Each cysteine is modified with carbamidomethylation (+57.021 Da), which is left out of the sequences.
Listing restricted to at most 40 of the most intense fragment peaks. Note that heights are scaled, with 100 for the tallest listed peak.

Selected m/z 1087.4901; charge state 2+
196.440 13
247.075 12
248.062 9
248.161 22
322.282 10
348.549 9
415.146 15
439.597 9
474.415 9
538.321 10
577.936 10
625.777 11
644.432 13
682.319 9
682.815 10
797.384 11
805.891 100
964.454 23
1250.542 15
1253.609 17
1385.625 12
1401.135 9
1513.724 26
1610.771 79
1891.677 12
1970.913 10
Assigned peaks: b2 (247.08); y2 (248.16); y13-NH3++ (797.38); y13++ (805.89); y16++ (964.45); y10 (1253.61); y12 (1513.72); y13 (1610.77)
First choice: MDSTEPPYSENRYNEITK, probable
Modified residues: none | Backbone bonds with an ion: 5 of 17 | From protein: Elongation factor 1-alpha (LOC115578801, A0A671YTV1) | Residues: 155-172 | Measured neutral mass: 2172.966 Da

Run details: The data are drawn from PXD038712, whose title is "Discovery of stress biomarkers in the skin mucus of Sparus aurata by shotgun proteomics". The origin of the sample is Sparus aurata. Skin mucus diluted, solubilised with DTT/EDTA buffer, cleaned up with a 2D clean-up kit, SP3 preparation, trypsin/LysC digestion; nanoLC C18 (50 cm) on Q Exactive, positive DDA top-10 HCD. Recorded for this sample: material: skin mucus; treatment: hypoxia. Protease used: trypsin. The spectra were recorded on Q Exactive.